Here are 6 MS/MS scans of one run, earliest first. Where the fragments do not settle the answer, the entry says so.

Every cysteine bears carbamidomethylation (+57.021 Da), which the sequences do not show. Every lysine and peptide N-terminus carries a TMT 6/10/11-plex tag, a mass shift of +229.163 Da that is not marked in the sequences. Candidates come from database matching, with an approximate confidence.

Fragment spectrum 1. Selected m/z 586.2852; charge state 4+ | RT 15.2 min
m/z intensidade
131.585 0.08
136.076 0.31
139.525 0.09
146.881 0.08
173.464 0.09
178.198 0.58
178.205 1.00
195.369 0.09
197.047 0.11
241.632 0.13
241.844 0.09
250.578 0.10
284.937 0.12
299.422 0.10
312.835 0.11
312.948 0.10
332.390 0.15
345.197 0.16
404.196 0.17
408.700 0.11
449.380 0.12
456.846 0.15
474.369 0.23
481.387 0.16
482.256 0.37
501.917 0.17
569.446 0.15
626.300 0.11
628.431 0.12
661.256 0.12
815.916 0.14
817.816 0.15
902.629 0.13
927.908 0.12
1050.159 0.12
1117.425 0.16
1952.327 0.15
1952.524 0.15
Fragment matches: none
Sequences that fit: unknown

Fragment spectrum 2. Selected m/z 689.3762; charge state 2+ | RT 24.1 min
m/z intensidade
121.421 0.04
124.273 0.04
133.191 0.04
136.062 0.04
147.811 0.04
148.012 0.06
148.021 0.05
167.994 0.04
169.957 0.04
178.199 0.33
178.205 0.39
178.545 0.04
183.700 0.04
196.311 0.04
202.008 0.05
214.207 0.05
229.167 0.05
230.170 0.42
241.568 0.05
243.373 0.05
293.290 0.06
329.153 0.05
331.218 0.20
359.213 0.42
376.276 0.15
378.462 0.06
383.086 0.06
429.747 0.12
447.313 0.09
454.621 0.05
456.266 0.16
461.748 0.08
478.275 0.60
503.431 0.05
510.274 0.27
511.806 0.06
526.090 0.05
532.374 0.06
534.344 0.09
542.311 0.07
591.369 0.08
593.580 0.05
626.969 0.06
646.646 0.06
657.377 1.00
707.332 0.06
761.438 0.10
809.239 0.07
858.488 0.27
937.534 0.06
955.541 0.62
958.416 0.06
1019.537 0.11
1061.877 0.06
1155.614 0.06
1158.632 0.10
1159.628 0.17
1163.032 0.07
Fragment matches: y1 (376.276); y2 (447.313); y3 (534.344); y7^2 (461.748); y8 (1019.537); y8^2 (510.274); b1 (359.213); b2 (456.266); y6-CH4SO (761.438); y7-CH4SO (858.488); y7-CH4SO^2 (429.747); y8-CH4SO (955.541); y8-CH4SO^2 (478.275); a1 (331.218); precursor-CH4SO^2 (657.377); cleaved tag (230.170)
Sequences that fit:
1. EPPGSM[+15.9949]SAK (65%)
2. other (35%)

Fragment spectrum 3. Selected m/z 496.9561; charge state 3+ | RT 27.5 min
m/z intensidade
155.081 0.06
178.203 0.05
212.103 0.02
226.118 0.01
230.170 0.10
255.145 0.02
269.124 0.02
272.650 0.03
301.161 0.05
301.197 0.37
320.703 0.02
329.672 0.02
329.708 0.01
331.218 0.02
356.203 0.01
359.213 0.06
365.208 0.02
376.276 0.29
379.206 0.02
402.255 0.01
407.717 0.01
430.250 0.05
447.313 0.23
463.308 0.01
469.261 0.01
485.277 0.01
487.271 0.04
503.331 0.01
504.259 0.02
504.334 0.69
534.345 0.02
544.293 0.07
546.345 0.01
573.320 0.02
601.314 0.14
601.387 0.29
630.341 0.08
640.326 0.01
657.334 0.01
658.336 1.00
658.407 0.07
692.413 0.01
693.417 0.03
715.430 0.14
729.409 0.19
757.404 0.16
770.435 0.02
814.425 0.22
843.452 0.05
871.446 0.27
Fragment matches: y1 (376.276); b1 (359.213); b2 (487.271); b3 (601.314); b2-H2O (469.261); a1 (331.218); a3 (573.320); cleaved tag (230.170)
Sequences that fit:
1. EQNRQDIK (65%)
2. other (35%)

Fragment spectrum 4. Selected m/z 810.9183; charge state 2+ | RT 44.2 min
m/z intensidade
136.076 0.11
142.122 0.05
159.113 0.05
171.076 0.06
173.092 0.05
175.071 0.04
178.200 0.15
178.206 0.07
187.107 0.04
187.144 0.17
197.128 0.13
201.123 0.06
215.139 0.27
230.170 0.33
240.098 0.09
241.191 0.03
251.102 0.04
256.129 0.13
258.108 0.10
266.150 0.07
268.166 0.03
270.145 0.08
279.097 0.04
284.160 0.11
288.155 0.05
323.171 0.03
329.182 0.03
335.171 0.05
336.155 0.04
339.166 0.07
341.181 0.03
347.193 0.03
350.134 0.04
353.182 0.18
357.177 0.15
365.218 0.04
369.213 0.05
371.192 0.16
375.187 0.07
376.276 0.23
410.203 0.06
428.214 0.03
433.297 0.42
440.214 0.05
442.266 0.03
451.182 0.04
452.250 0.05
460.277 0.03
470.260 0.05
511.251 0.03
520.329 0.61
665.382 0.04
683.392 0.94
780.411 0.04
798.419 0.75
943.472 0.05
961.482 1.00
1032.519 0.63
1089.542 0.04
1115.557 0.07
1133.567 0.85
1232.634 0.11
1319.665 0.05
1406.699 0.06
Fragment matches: none
Sequences that fit: unidentified

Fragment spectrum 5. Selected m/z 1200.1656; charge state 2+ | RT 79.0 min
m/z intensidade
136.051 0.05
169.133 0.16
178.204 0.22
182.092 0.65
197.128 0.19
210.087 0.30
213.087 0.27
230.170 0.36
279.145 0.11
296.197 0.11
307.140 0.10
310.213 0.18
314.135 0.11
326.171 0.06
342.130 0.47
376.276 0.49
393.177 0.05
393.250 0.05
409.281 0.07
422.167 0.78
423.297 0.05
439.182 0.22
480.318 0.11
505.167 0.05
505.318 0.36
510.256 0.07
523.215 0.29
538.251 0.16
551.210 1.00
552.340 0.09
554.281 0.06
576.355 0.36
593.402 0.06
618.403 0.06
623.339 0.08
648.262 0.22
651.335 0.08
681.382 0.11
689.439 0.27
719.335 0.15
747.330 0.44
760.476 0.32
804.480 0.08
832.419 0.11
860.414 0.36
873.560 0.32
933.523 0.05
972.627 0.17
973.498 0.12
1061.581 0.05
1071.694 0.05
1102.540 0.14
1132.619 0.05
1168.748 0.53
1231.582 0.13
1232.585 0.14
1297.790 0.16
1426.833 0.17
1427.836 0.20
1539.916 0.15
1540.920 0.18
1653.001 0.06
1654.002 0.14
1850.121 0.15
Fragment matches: none
Sequences that fit: unknown

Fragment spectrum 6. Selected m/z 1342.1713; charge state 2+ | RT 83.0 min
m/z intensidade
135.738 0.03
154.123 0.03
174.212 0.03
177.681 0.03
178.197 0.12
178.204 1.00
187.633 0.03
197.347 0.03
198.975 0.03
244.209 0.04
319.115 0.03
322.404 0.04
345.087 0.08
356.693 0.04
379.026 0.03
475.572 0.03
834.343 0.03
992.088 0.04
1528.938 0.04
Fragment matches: none
Sequences that fit: no peptide assigned

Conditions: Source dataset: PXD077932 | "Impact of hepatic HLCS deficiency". Organism(s): Mus musculus. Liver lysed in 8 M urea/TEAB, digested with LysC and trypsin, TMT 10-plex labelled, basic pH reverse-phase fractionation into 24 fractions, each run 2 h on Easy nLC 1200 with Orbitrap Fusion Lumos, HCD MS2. Sample conditions: run type: fraction series; material: liver; genotype: Hlcs floxed; time: 24 h fasted; tmt mix: eGFP-injected control and iCre-injected Hlcs liver knockout; fraction: 17. Peptides were produced with trypsin as the protease. Recorded with HCD fragmentation (instrument: Orbitrap Fusion Lumos).